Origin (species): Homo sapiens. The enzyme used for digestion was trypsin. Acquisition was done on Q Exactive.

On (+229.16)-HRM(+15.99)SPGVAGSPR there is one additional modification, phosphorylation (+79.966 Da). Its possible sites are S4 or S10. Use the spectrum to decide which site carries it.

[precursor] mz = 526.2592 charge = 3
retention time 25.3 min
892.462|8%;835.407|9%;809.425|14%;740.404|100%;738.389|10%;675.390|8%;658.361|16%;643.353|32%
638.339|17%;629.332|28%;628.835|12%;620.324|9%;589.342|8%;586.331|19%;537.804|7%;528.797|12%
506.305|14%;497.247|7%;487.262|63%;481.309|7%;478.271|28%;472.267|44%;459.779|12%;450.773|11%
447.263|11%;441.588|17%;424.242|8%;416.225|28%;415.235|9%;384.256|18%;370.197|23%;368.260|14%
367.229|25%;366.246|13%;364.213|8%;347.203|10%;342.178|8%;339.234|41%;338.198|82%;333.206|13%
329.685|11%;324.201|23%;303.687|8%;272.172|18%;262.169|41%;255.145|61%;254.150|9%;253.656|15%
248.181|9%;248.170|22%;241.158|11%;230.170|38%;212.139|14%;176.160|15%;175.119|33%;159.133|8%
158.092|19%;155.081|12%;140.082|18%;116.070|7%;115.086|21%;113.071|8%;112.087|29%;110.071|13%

Site = S4; peptide = (+229.16)-HRM(+15.99)S(+79.97)PGVAGSPR. It is S4, and not S10, that fits y5 at 487.262, y7 at 643.353 and y8 at 740.404.

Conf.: 99%
Annotated peaks: {"H immonium": 110.071, "R-NH3 immonium": 112.087, "int. PG": 155.081, "y1-NH3": 158.092, "y1": 175.119, "cleaved tag": 230.170, "b2-NH3 2+": 253.656, "int. PGV": 254.150, "y2-NH3": 255.145, "b2 2+": 262.169, "y2": 272.172, "a1": 339.234, "y3-NH3": 342.178, "b1": 367.229, "b4-H3PO4 2+": 370.197, "y4": 416.225, "y5": 487.262, "b2-NH3": 506.305, "y6": 586.331, "y7": 643.353, "y8": 740.404, "y9-H3PO4": 809.425}